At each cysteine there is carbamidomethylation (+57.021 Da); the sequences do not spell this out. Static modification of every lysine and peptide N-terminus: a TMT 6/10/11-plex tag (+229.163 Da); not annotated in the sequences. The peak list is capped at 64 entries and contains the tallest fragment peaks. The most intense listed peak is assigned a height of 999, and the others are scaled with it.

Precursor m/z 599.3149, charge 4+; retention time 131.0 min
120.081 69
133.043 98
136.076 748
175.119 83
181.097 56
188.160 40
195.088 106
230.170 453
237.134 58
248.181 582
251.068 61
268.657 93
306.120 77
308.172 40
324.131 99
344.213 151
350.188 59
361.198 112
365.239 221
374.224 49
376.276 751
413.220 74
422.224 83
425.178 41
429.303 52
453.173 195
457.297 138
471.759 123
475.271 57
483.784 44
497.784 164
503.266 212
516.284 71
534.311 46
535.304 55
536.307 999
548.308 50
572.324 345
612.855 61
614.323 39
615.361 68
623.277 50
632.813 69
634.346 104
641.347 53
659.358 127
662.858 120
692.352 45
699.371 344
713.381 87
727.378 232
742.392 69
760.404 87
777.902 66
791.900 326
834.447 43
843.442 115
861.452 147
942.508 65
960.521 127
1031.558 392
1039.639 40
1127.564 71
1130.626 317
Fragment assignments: 536.307 [y2] | 376.276 [y1] | 136.076 [Imm-Y] | 230.170 [whole tag] | 1031.558 [b8] | 572.324 [b3] | 699.371 [y3] | 791.900 [b13^2] | 1130.626 [b9] | 727.378 [b12^2] | 453.173 [int(HGEE)] | 344.213 [b1] | 861.452 [b6] | 457.297 [b2] | 960.521 [b7] | 659.358 [b4] | 662.858 [b11^2] | 843.442 [b6-18] | 195.088 [int(HG)] | 634.346 [b10^2] | 324.131 [int(HGE)] | 133.043 [Imm-C(cam)] | 268.657 [y2^2] | 760.404 [b5] | 306.120 [int(HGE-18)] | 1127.564 [y7] | 742.392 [b5-18] | 632.813 [y8^2] | 942.508 [b7-18] | 350.188 [y3^2] | 237.134 [int(VH)] | 641.347 [b4-18] | 429.303 [a2] | 308.172 [int(AVH)]
ID: NLDSTTVAVHGEEIYCK 0.99
Monoisotopic mass: 2393.2303 Da
Mass error: +0.1 ppm
Matched intensity: 72%
Cleavages seen: 16 of 16
Organism: Homo sapiens
Neutral mass: 2393.230 Da

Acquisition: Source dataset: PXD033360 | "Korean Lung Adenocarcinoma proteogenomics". The biological material was derived from Homo sapiens. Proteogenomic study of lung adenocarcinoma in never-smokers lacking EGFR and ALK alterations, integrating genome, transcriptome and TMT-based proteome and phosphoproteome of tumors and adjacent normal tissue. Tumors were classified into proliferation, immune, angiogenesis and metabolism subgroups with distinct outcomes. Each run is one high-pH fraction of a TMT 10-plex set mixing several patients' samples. Experimental condition: material: lung tissue; clinical group: never-smoker lung adenocarcinoma without EGFR or ALK alteration; extract: tryptic peptides, high-pH reversed-phase fraction, global proteome; fraction: 23. Cleavage enzyme: trypsin. Mass spectrometer Q Exactive, fragmentation HCD.